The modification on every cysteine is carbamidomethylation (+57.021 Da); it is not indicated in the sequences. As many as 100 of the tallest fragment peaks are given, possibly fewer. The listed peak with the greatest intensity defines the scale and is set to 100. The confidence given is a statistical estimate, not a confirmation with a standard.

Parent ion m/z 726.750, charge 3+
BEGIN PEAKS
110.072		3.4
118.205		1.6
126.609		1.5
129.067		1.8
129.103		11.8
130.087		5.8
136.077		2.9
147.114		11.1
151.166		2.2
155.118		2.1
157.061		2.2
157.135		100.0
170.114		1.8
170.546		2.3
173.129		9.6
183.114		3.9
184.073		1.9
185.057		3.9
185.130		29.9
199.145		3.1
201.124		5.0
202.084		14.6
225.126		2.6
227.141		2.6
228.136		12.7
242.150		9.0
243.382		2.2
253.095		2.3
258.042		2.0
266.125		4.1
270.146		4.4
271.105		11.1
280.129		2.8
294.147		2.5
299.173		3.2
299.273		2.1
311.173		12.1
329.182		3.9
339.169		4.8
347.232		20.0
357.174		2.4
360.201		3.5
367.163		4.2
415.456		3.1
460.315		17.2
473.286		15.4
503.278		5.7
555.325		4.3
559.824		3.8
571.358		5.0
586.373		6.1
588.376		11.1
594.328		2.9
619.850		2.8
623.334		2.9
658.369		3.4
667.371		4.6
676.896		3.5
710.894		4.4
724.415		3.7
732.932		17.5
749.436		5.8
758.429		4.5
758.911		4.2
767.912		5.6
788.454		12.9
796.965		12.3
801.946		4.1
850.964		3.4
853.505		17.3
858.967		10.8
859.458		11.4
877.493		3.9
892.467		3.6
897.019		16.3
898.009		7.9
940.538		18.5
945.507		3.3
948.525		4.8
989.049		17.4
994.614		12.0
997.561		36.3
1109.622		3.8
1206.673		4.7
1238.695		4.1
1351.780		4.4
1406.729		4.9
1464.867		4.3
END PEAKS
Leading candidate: ALNSSLQLLEDRLHQLSLK - very high
Cleavages seen: 14 of 18; Precursor neutral mass: 2177.228 Da
What each peak is: imm H = 110.072, y(1)-18 = 129.103, y(1)-17 = 130.087, y(1) = 147.114, a(2) = 157.135, internal-SL-28 = 173.129, internal-SL-18 = 183.114, internal-NS-18 = 184.073, b(2) = 185.130, internal-SL = 201.124, internal-NS = 202.084, internal-LN = 228.136, internal-LQ = 242.150, internal-HQ = 266.125, b(3) = 299.173, internal-SLQ-18 = 311.173, internal-SLQ = 329.182, y(3) = 347.232, y(4) = 460.315, y(9)(2+) = 555.325, y(5) = 588.376, y(10)(2+) = 619.850, y(12)-17(2+) = 724.415, y(12)(2+) = 732.932, y(13)-17(2+) = 788.454, y(13)(2+) = 796.965, b(15)-18(2+) = 850.964, y(14)(2+) = 853.505, y(15)(2+) = 897.019, b(9) = 940.538, y(17)-17(2+) = 989.049, y(8) = 994.614, y(17)(2+) = 997.561, y(10) = 1238.695, y(11) = 1351.780, y(12) = 1464.867

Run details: Sample: Homo sapiens. Peptide fragmentation: HCD.